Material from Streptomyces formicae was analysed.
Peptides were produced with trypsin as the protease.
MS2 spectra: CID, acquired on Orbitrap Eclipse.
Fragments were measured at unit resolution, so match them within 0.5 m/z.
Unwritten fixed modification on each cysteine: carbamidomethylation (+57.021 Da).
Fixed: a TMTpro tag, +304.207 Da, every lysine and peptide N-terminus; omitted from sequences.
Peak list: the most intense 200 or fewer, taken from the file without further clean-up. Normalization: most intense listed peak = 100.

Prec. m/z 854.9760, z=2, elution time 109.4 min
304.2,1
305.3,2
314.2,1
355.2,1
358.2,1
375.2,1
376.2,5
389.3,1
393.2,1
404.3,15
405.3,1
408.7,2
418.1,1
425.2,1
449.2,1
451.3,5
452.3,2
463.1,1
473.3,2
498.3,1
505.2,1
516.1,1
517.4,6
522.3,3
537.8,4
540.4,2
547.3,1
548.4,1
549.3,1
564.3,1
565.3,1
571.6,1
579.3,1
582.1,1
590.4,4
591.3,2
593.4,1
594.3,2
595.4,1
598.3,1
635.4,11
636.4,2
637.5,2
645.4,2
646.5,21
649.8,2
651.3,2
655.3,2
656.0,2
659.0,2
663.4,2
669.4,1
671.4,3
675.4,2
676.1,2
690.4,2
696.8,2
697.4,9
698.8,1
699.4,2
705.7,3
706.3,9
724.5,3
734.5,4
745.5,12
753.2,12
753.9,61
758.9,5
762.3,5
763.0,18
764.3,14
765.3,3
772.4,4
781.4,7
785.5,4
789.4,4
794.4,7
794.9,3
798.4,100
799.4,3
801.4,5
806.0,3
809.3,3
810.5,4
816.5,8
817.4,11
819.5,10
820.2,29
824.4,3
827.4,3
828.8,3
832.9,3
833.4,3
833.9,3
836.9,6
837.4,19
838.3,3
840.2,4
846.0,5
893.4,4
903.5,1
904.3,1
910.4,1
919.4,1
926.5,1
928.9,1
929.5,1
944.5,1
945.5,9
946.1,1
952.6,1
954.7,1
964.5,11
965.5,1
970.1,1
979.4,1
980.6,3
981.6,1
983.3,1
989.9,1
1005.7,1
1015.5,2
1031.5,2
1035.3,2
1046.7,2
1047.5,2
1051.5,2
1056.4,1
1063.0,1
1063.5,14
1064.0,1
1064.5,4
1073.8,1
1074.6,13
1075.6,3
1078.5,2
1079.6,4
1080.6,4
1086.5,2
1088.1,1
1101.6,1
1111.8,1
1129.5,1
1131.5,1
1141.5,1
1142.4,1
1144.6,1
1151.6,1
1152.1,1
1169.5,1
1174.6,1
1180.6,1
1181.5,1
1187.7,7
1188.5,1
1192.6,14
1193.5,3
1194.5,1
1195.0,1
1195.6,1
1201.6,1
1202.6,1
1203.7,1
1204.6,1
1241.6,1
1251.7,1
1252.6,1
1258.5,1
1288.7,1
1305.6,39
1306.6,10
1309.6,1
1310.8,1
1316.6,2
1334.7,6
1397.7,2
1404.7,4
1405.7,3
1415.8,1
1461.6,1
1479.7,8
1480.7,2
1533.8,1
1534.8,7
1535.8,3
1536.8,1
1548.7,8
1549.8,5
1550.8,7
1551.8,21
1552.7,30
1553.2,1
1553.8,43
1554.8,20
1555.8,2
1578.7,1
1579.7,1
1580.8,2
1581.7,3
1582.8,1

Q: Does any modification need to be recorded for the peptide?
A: No modifications to list.

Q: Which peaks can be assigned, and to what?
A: 522.3 = y(4), 635.4 = y(5), 764.3 = y(6), 893.4 = y(7), 964.5 = y(8), 1063.5 = y(9), 1192.6 = y(10), 1305.6 = y(11), 404.3 = b(1), 517.4 = b(2), 646.5 = b(3), 745.5 = b(4), 816.5 = b(5), 945.5 = b(6), 1074.6 = b(7), 1187.7 = b(8), 1334.7 = b(9), 1405.7 = b(10), 1534.8 = b(11), 798.4 = b(5)-H2O, 376.2 = a(1), 846.0 = p-H2O²⁺, 405.3 = b(1) 13C, 636.4 = y(5) 13C, 765.3 = y(6) 13C, 799.4 = b(5)-H2O 13C, 965.5 = y(8) 13C, 1075.6 = b(7) 13C, 1188.5 = b(8) 13C, 1193.5 = y(10) 13C, 1306.6 = y(11) 13C, 1535.8 = b(11) 13C

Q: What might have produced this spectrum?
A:
  VLEVAEELFAER - firm

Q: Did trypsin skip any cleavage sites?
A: It has none.